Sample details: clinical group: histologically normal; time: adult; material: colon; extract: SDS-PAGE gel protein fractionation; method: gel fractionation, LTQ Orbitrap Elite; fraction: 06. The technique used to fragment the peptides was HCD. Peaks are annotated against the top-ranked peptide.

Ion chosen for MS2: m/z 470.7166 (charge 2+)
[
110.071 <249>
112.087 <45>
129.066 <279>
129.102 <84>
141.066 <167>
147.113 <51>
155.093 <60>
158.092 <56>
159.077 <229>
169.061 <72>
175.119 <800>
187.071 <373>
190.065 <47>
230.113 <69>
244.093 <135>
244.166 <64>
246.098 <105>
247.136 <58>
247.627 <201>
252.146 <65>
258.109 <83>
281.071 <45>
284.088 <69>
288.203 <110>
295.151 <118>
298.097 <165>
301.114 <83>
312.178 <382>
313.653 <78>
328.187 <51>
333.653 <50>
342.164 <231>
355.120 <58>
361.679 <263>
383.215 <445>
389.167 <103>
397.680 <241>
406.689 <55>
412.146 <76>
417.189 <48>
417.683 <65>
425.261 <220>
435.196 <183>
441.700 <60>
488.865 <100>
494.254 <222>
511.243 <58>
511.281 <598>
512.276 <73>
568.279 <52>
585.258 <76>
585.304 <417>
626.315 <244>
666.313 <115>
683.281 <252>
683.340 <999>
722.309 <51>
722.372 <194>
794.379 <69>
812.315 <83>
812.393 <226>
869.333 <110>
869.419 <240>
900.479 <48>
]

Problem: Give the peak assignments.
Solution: 175.119 [y1+] | 312.178 [y2+] | 383.215 [y3+] | 313.653 [y5++] | 342.164 [y6++] | 406.689 [y7++] | 435.196 [y8++] | 129.066 [b2+] | 258.109 [b3+] | 158.092 [y1-NH3+] | 295.151 [y2-NH3+] | 247.627 [y4-NH3++] | 333.653 [y6-NH3++] | 397.680 [y7-H2O++] | 412.146 [b5-H2O+] | 230.113 [a3+] | 159.077 [int. GE-CO] | 169.061 [int. GE-H2O] | 187.071 [int. GE] | 244.093 [int. DQ] | 301.114 [int. GDQ] | 110.071 [imm. H] | 112.087 [imm. R-NH3]

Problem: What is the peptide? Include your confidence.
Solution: AGEGDQAHR - secure, 99%